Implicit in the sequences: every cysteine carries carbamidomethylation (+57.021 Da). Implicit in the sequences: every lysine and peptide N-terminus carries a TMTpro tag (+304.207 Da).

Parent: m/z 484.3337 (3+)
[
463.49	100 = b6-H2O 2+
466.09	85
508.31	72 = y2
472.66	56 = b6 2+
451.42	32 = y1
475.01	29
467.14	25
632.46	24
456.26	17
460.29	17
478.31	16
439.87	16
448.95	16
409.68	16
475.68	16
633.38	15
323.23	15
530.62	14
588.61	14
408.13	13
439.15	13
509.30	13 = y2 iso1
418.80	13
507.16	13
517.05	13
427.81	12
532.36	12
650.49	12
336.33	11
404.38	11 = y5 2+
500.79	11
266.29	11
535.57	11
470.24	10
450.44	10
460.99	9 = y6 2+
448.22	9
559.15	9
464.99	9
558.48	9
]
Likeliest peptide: LLLVTVGK
Confidence in the match: very high, 98%
Next best: n/a
Formula: C56[13C]14H125N11[15N]4O16
Theoretical neutral mass: 1449.9780 Da
Matched intensity: 35%
Backbone bonds with an ion: 4 of 7
Species: Homo sapiens
Order taken from the database: L1-L2, V4-V6

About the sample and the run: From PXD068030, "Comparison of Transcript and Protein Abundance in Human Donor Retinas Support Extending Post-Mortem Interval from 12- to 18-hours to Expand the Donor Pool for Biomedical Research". Sample origin: Homo sapiens. The sample: material: retina (macular punch inferior to fovea); mixed in multiplex: post-mortem interval 12 h and 18 h, 7 donors; fraction: high pH fraction 50% acetonitrile. Digestion was done with trypsin. Acquisition: CID on Orbitrap Eclipse. Fragment tolerance: 0.5 m/z.